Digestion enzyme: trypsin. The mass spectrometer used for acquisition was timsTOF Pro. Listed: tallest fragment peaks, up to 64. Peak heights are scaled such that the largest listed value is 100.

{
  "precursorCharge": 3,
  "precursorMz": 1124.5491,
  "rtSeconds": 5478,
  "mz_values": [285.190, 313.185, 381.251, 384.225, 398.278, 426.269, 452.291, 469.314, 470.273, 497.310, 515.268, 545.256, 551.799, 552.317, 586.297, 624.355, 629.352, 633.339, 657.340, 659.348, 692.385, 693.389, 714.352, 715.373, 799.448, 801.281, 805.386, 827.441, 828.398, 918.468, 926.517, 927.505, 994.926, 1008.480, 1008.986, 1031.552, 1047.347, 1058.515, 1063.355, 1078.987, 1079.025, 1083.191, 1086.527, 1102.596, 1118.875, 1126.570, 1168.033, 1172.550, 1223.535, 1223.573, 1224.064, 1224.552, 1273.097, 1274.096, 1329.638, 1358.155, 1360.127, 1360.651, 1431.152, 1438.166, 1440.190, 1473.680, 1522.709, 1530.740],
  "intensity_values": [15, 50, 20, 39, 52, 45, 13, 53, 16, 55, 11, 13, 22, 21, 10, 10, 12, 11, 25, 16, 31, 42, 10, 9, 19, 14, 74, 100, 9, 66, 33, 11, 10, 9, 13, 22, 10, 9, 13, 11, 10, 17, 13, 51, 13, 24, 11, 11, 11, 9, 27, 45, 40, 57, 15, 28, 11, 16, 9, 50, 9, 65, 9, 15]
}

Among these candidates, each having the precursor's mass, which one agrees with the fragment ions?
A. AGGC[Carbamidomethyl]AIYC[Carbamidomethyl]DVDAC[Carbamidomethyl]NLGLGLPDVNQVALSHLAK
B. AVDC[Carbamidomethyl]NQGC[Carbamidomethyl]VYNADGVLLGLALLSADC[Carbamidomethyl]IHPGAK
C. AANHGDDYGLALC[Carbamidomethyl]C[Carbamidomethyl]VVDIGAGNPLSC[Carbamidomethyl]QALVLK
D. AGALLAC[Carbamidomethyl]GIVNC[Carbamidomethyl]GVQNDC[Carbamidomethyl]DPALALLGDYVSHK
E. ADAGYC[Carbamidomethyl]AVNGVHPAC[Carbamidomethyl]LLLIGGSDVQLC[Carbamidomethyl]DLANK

Answer: D
b and y ions with a match: 0 for A, 0 for B, 1 for C, 23 for D and 0 for E.

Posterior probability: 99%
Assignments:
285.190 → a4
313.185 → b4
384.225 → int GIVN
398.278 → a5
426.269 → b5
469.314 → a6
470.273 → y4
497.310 → b6
551.799 → y10²⁺
633.339 → y5
657.340 → b7
692.385 → y13²⁺
714.352 → b8
799.448 → a9
805.386 → y7
827.441 → b9
918.468 → y8
926.517 → b10
1008.480 → y18²⁺
1008.986 → y18²⁺ iso1
1031.552 → y9
1086.527 → y20²⁺
1102.596 → y10
1118.875 → precursor-NH3³⁺
1223.573 → y22²⁺
1273.097 → y23²⁺
1329.638 → y24²⁺
1358.155 → y25²⁺
1438.166 → y26²⁺
1473.680 → y27²⁺